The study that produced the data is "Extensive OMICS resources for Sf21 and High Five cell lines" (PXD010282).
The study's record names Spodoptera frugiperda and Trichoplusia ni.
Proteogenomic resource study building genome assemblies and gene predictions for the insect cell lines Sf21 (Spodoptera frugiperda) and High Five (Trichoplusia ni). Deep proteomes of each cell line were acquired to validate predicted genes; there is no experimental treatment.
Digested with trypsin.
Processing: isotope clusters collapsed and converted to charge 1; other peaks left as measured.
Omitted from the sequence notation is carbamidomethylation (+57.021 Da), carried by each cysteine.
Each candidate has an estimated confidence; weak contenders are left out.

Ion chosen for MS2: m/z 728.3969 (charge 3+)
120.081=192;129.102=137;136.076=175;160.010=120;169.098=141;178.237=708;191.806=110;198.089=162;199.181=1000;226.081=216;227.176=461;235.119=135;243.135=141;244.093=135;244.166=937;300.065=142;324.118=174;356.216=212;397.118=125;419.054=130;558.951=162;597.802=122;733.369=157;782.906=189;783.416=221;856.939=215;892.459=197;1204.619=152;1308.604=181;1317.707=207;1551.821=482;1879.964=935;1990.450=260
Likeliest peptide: LLELYPHLDNYIDQVLPK
Probability correct: 0.90
Mods: none; Monoisotopic mass: 2182.1674 Da; Bond coverage: 6 of 17
Peak annotations: 199.181 (a2), 244.166 (y2), 1551.821 (y13), 227.176 (b2), 356.216 (b3), 1317.707 (y11), 136.076 (Imm-Y), 1204.619 (y10), 243.135 (int. LE), 129.102 (y1-18), 235.119 (int. PH), 244.093 (int. DQ)